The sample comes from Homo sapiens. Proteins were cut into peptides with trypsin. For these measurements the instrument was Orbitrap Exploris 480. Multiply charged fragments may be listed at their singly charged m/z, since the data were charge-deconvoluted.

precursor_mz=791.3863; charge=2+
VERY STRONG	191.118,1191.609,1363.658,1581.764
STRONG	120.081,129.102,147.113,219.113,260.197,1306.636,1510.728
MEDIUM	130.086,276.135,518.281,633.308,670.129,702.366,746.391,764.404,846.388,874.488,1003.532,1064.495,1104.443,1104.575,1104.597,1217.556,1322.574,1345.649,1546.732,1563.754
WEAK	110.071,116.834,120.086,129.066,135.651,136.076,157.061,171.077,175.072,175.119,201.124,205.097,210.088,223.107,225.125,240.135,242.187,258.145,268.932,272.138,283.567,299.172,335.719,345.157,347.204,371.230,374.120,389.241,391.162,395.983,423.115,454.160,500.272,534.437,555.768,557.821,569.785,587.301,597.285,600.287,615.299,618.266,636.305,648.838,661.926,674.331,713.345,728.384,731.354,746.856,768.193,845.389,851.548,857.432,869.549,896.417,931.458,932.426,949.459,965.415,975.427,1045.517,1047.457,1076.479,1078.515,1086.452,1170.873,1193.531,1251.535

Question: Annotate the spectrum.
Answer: immonium F 120.081 | y1-H2O 129.102 | y1-NH3 130.086 | y1 147.113 | a2 191.118 | FG internal 205.097 | b2 219.113 | EK-H2O internal 240.135 | y2-H2O 242.187 | EK internal 258.145 | y2 260.197 | b3 276.135 | y3-H2O 371.230 | DEE internal 374.120 | y3 389.241 | b4 391.162 | y4-H2O 500.272 | y4 518.281 | y10-H2O^2 587.301 | y5-H2O 615.299 | y5 633.308 | y6-H2O 728.384 | y6 746.391 | y13-H2O^2 746.856 | y7 874.488 | b9-H2O 931.458 | b9 949.459 | y8 1003.532 | b10-NH3 1047.457 | b10 1064.495 | y9 1104.575 | y10 1191.609 | b11 1193.531 | y11 1306.636 | b12 1322.574 | y12-H2O 1345.649 | y12 1363.658 | y13 1510.728 | precursor 1581.764

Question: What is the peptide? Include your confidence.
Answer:
  AFGN(deam)STEKLDEELK, 0.99

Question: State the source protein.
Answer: Ubiquitin carboxyl-terminal hydrolase 16 (USP16, Q9Y5T5), residues 326 to 339.

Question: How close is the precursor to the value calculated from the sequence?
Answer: m/z (calc) = 791.3858; error = +0.7 ppm.

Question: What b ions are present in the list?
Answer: b2, b3, b4, b9, b10, b11 and b12.